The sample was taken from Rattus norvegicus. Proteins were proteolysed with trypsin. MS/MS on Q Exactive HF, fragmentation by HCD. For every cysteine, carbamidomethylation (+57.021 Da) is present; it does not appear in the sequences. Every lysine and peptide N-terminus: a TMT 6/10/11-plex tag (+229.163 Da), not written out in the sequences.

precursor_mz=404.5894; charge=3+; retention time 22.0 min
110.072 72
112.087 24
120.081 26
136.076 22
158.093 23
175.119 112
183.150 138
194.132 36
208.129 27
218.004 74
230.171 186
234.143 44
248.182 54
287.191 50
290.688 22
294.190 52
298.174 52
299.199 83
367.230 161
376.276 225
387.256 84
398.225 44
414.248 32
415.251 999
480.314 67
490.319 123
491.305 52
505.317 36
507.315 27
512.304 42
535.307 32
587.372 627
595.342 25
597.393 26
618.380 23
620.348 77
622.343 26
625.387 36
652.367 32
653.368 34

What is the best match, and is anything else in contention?
GQPIPNK (probable, 95%); GQPLPNK (unlikely, 5%)
Mass alone cannot separate the I and L versions.

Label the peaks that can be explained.
230.171 → intact tag
287.191 → b(1)
294.190 → y(3)++
376.276 → y(1)
387.256 → a(2)
398.225 → b(2)-NH3
415.251 → b(2)
490.319 → y(2)
512.304 → b(3)
587.372 → y(3)
597.393 → a(4)
625.387 → b(4)